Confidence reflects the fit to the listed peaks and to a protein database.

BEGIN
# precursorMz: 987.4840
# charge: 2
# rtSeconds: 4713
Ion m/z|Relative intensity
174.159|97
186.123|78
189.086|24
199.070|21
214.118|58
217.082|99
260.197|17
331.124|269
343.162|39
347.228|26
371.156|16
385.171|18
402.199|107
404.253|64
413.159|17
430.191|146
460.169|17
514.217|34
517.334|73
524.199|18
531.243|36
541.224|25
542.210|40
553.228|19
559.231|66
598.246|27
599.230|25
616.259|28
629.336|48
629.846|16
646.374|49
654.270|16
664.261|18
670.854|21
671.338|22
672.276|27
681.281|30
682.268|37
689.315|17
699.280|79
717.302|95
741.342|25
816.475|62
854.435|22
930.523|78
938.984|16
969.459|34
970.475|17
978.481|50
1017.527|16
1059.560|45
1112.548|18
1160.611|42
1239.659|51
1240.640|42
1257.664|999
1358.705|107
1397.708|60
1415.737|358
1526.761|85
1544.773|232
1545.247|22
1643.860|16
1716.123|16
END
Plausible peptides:
1. SENVEGTPTENGLELGSLK (near certain)
Chemical formula: C82H136N22O34; Monoisotopic mass: 1972.9589 Da; Mass error: -2.8 ppm; Cleavages seen: 15 of 18; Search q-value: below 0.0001; Protein match: DNA topoisomerase 2-alpha (TOP2A, P41515); Residues: 1236-1254; Neutral mass: 1972.953 Da; Order taken from the database: S1-E2, G12-L13, L18-K19
Fragment ions: NV-CO internal (186.123), a2 (189.086), b2-H2O (199.070), NV internal (214.118), b2 (217.082), y2 (260.197), b3 (331.124), ENV internal (343.162), y3 (347.228), EGTP internal (385.171), a4 (402.199), y4 (404.253), b4 (430.191), y5 (517.334), a5 (531.243), b5-H2O (541.224), b5-NH3 (542.210), b5 (559.231), b6-H2O (598.246), b6-NH3 (599.230), b6 (616.259), y12^2 (629.336), y6 (646.374), y13-H2O^2 (670.854), y13-NH3^2 (671.338), b7 (717.302), y8 (816.475), y9 (930.523), parent-H2O^2 (978.481), y10 (1059.560), y11 (1160.611), y12-H2O (1239.659), y12-NH3 (1240.640), y12 (1257.664), y13 (1358.705), y14-H2O (1397.708), y14 (1415.737), y15-H2O (1526.761), y15 (1544.773), y16 (1643.860)

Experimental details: Organism of origin: Cricetulus griseus. Sample details: strain: CHO-K1 (monoclonal antibody producing); material: cells; medium: SFM-II; treatment: 37 °C (no shift). Digestion: trypsin. Fragmentation by HCD; spectra measured on Orbitrap Eclipse.